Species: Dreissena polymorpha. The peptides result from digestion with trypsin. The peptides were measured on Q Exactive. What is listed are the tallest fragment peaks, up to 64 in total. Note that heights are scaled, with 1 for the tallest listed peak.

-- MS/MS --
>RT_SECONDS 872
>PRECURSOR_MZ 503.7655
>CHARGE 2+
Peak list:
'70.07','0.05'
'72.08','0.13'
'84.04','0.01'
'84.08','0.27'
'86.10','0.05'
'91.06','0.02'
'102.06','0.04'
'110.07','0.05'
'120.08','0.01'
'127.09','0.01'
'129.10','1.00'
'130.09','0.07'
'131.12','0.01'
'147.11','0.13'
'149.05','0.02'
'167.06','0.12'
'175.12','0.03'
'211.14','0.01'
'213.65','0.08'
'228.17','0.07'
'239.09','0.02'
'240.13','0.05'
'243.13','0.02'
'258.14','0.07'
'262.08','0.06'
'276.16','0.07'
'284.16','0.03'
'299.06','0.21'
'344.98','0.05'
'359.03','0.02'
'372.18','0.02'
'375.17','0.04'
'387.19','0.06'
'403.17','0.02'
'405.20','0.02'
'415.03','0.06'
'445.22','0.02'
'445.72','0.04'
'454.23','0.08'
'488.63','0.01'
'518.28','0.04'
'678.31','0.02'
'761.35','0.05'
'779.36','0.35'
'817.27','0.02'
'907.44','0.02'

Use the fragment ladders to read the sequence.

The neutral mass calculated from the precursor m/z 503.7655 and charge 2+ is 1005.516 Da.

Stepping through the y ions from the C-terminus, beginning from water plus a proton (19.018):
y1 147.11: +128.09 = K
y2 276.16: +129.05 = E
y3 405.20: +129.04 = E
y4 518.28: +113.08 = L/I
y5 678.31: +160.03 = C(+57.02)
y6 779.36: +101.05 = T
Gap from the last y ion to MH+: 227.16 = perhaps K + V (order unknown)

From these steps alone: [227.16 Da]TC[Carbamidomethyl]LEEK. Mass does not tell L from I, so L stands for either.

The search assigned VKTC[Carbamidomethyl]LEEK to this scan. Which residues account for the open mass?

The gap of 227.16 is VK, calculated 227.163.
The whole peptide comes to 1005.516 Da, against 1005.516 measured.

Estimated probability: 99%
Fragment assignments: 72.08 [immonium V] | 84.04 [immonium E-H2O] | 84.08 [immonium K-NH3] | 86.10 [immonium L/I] | 102.06 [immonium E] | 129.10 [y1-H2O] | 130.09 [y1-NH3] | 147.11 [y1] | 211.14 [b2-NH3] | 228.17 [b2] | 258.14 [y2-H2O] | 276.16 [y2] | 372.18 [internal LEE] | 375.17 [internal TC[Carbamidomethyl]L] | 387.19 [y3-H2O] | 405.20 [y3] | 445.72 [y7-NH3^2] | 454.23 [y7^2] | 518.28 [y4] | 678.31 [y5] | 761.35 [y6-H2O] | 779.36 [y6]